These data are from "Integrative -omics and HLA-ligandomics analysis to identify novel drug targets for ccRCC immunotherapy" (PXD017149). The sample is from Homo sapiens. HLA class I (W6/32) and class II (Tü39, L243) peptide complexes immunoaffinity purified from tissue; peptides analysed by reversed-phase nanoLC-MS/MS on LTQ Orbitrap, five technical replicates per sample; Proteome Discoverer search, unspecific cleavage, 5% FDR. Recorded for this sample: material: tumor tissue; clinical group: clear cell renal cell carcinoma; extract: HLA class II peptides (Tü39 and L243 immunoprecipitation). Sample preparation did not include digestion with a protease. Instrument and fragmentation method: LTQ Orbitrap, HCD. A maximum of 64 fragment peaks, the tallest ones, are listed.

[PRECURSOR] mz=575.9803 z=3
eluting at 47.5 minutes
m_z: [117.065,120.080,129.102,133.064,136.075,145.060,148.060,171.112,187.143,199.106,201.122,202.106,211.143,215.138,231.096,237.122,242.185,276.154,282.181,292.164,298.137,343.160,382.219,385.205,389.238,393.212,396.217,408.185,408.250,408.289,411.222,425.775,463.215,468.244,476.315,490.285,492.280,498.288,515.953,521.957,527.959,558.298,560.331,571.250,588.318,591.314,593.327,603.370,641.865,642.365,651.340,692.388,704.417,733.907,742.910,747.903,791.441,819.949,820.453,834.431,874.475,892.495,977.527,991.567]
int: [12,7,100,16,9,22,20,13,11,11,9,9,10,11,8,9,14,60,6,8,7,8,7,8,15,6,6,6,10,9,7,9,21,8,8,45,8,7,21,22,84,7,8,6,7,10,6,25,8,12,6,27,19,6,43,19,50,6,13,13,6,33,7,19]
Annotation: 148.060 [y1]; 276.154 [y2]; 389.238 [y3]; 490.285 [y4]; 603.370 [y5]; 704.417 [y6]; 791.441 [y7]; 892.495 [y8]; 991.567 [y9]; 560.331 [y10++]; 641.865 [y11++]; 692.388 [y12++]; 742.910 [y13++]; 527.959 [y14+++]; 819.949 [y15++]; 145.060 [b2]; 343.160 [b4]; 834.431 [b8]; 468.244 [b9++]; 733.907 [y13-H2O++]; 117.065 [a2]; 171.112 [internal PT-CO]; 187.143 [internal TL-CO]; 199.106 [internal PT]; 201.122 [internal VT]; 215.138 [internal TL]; 242.185 [internal IK]; 292.164 [internal YK]; 393.212 [internal TYK]; 463.215 [internal PTTY]; 492.280 [internal TYKV]; 591.314 [internal PTTYK]; 136.075 [Y immonium]; 642.365 [y11++ isotope]
Match: SGPTTYKVTSTLTIKE
Confidence: 0.99
Mods: none; Precursor error: -0.3 ppm; Matched intensity: 64%; Neutral mass: 1724.919 Da; Order not fixed by the main ion series: none